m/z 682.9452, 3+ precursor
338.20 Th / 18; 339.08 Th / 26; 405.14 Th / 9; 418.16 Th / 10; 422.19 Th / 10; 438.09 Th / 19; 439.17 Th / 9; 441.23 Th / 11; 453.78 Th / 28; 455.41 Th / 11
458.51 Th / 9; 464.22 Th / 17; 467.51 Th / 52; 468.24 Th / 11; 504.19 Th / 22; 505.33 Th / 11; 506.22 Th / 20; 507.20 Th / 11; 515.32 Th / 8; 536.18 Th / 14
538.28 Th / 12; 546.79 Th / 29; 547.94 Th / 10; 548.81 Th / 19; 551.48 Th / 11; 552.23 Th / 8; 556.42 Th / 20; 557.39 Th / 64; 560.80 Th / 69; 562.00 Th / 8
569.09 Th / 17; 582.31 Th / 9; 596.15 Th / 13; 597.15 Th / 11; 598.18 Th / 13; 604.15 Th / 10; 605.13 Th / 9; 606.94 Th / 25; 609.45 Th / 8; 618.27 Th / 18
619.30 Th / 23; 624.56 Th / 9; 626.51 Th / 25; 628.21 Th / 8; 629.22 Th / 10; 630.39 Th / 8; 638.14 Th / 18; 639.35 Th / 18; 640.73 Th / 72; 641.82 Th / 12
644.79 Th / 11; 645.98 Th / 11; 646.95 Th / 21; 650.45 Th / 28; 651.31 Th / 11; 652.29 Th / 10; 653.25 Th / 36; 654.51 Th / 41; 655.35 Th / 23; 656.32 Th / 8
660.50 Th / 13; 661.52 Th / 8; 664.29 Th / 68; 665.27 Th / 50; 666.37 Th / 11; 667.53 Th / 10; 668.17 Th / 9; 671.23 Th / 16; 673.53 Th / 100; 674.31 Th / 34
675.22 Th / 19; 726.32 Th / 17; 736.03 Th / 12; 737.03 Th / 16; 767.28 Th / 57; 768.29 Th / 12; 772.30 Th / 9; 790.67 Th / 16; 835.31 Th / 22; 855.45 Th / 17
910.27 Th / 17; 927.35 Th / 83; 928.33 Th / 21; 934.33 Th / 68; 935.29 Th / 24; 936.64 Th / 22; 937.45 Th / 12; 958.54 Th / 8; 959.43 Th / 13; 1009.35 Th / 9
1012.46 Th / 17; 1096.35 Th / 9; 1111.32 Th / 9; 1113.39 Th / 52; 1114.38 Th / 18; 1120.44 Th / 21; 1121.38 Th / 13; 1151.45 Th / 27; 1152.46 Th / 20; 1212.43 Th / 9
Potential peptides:
* SC[Carbamidomethyl]REAAC[Carbamidomethyl]VWC[Carbamidomethyl]NGEEYR (very strong, 99%)
Mods: carbamidomethylation on C2, carbamidomethylation on C7 and carbamidomethylation on C10; Elemental formula: C82H123N27O29S3; Calculated mass: 2045.8142 Da; Matched intensity: 39%; Cleavages seen: 8 of 15; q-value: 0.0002; Neutral mass: 2045.814 Da; Stretches of unproven order: S1-A5, A6-C7, Y15-R16
Assigned peaks:
596.15 y(4)+
653.25 y(5)+
767.28 y(6)+
927.35 y(7)+
1113.39 y(8)+
557.39 y(8)++
1212.43 y(9)+
606.94 y(9)++
604.15 b(5)+
835.31 b(7)+
418.16 b(7)++
934.33 b(8)+
467.51 b(8)++
1120.44 b(9)+
560.80 b(9)++
640.73 b(10)++
726.32 b(12)++
855.45 b(14)++
910.27 y(7)-NH3+
338.20 y(2)+ or b(6)++
768.29 y(6)+ M+1
928.33 y(7)+ M+1
935.29 b(8)+ M+1
1114.38 y(8)+ M+1
1121.38 b(9)+ M+1

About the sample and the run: Recorded for this sample: run type: standard; material: synthetic tryptic peptide pool. MS2 spectra: CID, acquired on Orbitrap Fusion ETD. The fragment scans are low resolution (about ±0.5 m/z). Sample: chemically synthesised peptides.